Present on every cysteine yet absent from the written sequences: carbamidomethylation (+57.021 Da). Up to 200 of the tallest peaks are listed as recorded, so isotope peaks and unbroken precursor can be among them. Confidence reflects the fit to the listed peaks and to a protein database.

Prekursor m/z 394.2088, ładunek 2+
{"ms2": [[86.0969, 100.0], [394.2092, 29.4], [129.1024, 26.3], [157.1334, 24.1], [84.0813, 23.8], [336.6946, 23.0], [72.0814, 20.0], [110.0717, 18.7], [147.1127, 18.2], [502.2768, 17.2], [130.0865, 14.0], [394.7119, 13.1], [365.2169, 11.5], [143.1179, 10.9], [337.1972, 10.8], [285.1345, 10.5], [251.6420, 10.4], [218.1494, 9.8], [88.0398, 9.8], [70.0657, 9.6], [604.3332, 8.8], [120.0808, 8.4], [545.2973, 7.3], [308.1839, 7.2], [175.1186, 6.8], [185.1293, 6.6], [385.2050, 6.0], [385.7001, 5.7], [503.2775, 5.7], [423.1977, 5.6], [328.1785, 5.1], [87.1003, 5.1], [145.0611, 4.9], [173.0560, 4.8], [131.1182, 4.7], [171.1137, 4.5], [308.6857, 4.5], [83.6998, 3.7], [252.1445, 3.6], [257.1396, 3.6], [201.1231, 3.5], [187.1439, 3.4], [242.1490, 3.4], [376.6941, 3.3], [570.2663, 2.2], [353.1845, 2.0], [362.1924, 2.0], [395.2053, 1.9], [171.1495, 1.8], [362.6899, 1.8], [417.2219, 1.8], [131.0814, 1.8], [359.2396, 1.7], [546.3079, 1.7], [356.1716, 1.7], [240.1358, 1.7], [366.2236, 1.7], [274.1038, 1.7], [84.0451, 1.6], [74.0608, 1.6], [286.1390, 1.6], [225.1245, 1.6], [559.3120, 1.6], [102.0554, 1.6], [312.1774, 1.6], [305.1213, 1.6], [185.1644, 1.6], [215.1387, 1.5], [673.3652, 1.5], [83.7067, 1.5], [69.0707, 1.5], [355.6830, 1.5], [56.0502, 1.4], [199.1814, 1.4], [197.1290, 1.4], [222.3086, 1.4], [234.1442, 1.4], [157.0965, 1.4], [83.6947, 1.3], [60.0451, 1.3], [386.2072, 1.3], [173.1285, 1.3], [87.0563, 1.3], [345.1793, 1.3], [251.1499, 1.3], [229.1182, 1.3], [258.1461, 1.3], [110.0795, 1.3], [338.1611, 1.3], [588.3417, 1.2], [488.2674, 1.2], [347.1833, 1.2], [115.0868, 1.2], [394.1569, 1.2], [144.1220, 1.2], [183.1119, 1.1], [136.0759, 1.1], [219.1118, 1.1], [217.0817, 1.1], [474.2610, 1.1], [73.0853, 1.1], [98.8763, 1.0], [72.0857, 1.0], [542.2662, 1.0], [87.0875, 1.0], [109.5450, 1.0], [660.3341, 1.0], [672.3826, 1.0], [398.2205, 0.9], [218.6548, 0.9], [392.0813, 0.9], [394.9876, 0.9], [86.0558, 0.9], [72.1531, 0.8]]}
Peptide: DGIHFAK
Chance of being right: 99%
Mods: none | Molecular formula: C36H54N10O10 | Calculated monoisotopic mass: 786.4024 Da | Species: Psylliodes chrysocephalus | Residues whose order the peaks leave open: none
Marked peaks: 84.0813 [immonium K-NH3]; 86.0969 [immonium L/I]; 87.1003 [immonium L/I M+1]; 88.0398 [a1]; 110.0717 [immonium H]; 120.0808 [immonium F]; 129.1024 [y1-H2O]; 130.0865 [y1-NH3]; 143.1179 [internal-GI-CO]; 144.1220 [internal-GI-CO M+1]; 145.0611 [a2]; 147.1127 [y1]; 171.1137 [internal-GI]; 173.0560 [b2]; 201.1231 [y2-NH3]; 218.1494 [y2]; 219.1118 [internal-FA]; 251.1499 [internal-IH]; 251.6420 [y4++]; 252.1445 [y4++ M+1]; 257.1396 [internal-HF-CO]; 258.1461 [a3]; 285.1345 [internal-HF]; 286.1390 [internal-HF M+1]; 308.1839 [y5++]; 308.6857 [y5++ M+1]; 328.1785 [y6-NH3++]; 336.6946 [y6++]; 337.1972 [y6++ M+1]; 356.1716 [internal-HFA]; 365.2169 [y3]; 366.2236 [y3 M+1]; 385.2050 [parent-H2O++]; 394.2092 [parent++]; 394.7119 [parent++ M+1]; 395.2053 [a4]; 398.2205 [internal-IHF]; 423.1977 [b4]; 502.2768 [y4]; 503.2775 [y4 M+1]; 570.2663 [b5]; 672.3826 [y6]

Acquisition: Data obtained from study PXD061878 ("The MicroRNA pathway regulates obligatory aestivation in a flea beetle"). The sample was prepared from Psylliodes chrysocephalus. Sample conditions: material: whole body, adult females (pool of 4). For digestion, trypsin was used. Instrument and fragmentation method: Q Exactive, HCD.